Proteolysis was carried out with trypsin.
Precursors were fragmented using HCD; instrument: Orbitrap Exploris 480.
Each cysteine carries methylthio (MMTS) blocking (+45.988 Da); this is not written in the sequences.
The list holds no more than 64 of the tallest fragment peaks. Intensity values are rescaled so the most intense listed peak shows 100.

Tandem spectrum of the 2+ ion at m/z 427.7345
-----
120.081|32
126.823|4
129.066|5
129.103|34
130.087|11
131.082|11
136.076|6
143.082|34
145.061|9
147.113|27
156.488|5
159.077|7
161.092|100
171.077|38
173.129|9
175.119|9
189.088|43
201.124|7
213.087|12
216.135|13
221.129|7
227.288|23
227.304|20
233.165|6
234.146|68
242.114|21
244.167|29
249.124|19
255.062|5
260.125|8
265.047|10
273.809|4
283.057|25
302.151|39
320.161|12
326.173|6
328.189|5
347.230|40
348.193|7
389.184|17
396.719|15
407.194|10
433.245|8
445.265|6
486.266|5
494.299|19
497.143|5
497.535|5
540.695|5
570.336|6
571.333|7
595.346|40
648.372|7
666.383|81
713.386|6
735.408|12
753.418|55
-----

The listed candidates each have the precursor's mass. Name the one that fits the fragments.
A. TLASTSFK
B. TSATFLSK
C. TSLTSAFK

TSATFLSK, labeled B.

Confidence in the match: almost certain, 99%
Fragment annotation: Imm-F at 120.081, y1-H2O at 129.103, y1-NH3 at 130.087, internal SA-CO at 131.082, y1 at 147.113, internal SA at 159.077, a2 at 161.092, b2-H2O at 171.077, internal LS-CO at 173.129, b2 at 189.088, internal LS at 201.124, y2-H2O at 216.135, internal TF-CO at 221.129, y2 at 234.146, b3-H2O at 242.114, internal TF at 249.124, b3 at 260.125, internal ATF-H2O at 302.151, internal ATF at 320.161, y3 at 347.230, internal FLS at 348.193, internal SATF at 407.194, internal ATFL at 433.245, y4 at 494.299, y5 at 595.346, y6-H2O at 648.372, y6 at 666.383, y7-H2O at 735.408, y7 at 753.418